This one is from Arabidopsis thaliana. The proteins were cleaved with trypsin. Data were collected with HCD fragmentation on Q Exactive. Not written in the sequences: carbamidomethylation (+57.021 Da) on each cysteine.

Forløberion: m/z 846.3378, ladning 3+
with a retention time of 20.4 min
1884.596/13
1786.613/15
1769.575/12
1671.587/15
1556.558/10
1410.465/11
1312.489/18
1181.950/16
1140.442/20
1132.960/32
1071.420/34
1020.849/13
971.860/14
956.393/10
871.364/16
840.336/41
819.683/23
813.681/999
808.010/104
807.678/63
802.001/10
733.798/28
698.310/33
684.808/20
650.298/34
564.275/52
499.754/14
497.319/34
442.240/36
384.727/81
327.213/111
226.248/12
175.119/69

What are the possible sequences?
RAPEEDEEDS[Phospho]GDEDDDRPPKR (prob. 0.99)

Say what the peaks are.
175.119 y1; 327.213 y5++; 384.727 y6++; 442.240 y7++; 497.319 y4; 499.754 y8++; 564.275 y9++; 650.298 y11++; 684.808 y12-H3PO4++; 698.310 b6; 733.798 y12++; 813.681 parent-H3PO4+++; 840.336 parent-H2O+++; 871.364 y15-H3PO4++; 956.393 b8; 971.860 b17-H3PO4++; 1020.849 b17++; 1071.420 b9; 1132.960 b20-H3PO4++; 1140.442 b10-H3PO4; 1181.950 b20++; 1312.489 b12-H3PO4; 1410.465 b12; 1556.558 b14-H3PO4; 1671.587 b15-H3PO4; 1769.575 b15; 1786.613 b16-H3PO4; 1884.596 b16

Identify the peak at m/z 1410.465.
At m/z 1410.465: b12, corresponding to the first 12 residues (RAPEEDEEDSGD), charge 1+.